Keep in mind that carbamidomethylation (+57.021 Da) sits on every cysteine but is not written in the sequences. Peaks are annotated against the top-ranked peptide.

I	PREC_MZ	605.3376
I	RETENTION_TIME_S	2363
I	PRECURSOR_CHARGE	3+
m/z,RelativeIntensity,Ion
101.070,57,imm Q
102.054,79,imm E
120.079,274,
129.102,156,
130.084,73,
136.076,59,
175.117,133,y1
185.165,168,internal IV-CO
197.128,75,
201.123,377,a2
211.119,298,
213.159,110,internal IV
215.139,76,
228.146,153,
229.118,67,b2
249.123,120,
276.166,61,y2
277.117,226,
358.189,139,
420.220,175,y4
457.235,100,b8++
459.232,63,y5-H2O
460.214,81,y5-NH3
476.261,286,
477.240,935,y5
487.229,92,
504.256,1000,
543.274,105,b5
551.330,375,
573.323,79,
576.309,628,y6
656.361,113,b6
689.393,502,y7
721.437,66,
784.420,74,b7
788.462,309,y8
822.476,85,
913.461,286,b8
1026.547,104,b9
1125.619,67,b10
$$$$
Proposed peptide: LDKGQ(+0.98)IQEIVLVGGSTR
How sure: confident
Not ruled out: -
Modifications: deamidation on Q5
Elemental formula: C78H136N22O27
Share of listed intensity explained: 56%
Bonds covered: 12 of 16
From protein: Heat shock-related 70 kDa protein 2 (HSPA2, P54652)
Species: Homo sapiens
Measured neutral mass: 1812.991 Da

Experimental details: Origin (species): Homo sapiens. Proteolysis was carried out with trypsin. Fragmentation type: HCD.